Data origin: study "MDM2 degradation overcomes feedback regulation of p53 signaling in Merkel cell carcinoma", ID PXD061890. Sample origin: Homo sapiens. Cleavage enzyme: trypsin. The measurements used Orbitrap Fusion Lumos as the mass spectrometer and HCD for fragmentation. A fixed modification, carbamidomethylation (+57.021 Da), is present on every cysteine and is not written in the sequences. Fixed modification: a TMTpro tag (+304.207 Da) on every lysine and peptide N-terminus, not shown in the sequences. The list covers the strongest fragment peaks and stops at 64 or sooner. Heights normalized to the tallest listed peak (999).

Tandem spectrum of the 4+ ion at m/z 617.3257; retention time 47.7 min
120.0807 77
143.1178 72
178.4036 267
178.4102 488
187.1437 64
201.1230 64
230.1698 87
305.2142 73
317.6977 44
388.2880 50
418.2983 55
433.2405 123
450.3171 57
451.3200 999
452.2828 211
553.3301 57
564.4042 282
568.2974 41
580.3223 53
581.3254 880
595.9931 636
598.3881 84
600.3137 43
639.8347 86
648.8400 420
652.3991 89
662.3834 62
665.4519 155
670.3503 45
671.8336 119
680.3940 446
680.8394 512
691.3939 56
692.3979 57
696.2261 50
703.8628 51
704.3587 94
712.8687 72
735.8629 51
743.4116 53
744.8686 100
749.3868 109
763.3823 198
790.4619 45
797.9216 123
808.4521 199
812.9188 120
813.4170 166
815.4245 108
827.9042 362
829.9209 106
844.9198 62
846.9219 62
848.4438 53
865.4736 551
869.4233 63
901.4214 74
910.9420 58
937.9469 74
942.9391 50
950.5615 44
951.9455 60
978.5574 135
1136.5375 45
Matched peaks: 451.3200 (y1 +K), 564.4042 (y2 +L), 665.4519 (y3 +T), 680.8394 (y9^2), 744.8686 (y10^2 +Q), 829.9209 (y12^2 +GL), 452.2828 (b1 +F), 581.3254 (b2 +E), 680.3940 (b3 +V), 808.4521 (b4 +Q), 865.4736 (b5 +G), 978.5574 (b6 +L), 648.8400 (y9-CH4SO^2), 671.8336 (y9-H2O^2), 712.8687 (y10-CH4SO^2), 735.8629 (y10-H2O^2), 797.9216 (y12-CH4SO^2), 662.3834 (b3-H2O), 848.4438 (b5-NH3), 553.3301 (a2), 652.3991 (a3), 950.5615 (a6), 696.2261 (int PNGE(+21.98)EM(+15.99)), 120.0807 (imm. F), 305.2142 (cleaved tag)
Rank 1: FEVQGLQPNGEEM(+15.99)TLK and a sodium ion in place of a proton (+21.982 Da), position not fixed by the fragments
P(correct): 90%
Protein: Ubiquitin-like modifier-activating enzyme 1 (UBA1, P22314); Position in protein: 958-973; Taxon: Homo sapiens; Precursor neutral mass: 2465.274 Da